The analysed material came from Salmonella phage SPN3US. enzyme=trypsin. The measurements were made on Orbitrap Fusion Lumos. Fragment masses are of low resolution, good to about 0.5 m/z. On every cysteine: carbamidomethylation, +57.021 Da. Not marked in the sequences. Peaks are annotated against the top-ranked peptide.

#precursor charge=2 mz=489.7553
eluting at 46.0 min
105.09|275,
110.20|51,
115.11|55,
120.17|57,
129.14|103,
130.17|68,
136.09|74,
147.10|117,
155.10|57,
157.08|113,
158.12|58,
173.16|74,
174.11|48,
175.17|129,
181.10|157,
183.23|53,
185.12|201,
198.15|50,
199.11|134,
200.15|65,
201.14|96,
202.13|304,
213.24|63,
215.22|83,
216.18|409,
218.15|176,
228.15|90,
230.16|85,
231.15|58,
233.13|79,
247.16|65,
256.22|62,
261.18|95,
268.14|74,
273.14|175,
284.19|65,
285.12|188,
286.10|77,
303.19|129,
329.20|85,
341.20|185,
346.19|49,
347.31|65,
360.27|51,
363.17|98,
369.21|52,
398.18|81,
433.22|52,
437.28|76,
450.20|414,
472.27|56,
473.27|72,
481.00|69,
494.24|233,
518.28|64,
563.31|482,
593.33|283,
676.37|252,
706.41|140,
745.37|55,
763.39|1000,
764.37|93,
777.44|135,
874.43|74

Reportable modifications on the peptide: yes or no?
No.

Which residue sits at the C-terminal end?
Arginine, symbol R.

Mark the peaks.
175.17 → y1 +R
363.17 → y3 +MG
450.20 → y4 +S
563.31 → y5 +I
676.37 → y6 +L
763.39 → y7 +S
216.18 → b2 +SQ
303.19 → b3 +S
157.08 → y1-18
346.19 → y3-17
433.22 → y4-17
745.37 → y7-18
874.43 → y8-17
198.15 → b2-18
199.11 → b2-17
285.12 → b3-18
398.18 → b4-18
764.37 → y7 iso1

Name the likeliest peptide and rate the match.
1. SQSLISMGR | very high, 99%

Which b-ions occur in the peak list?
b2 and b3.

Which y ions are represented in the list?
y1, y3, y4, y5, y6 and y7.

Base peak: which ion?
m/z 763.39, ion y7, the last 7 residues (SLISMGR), charge 1+.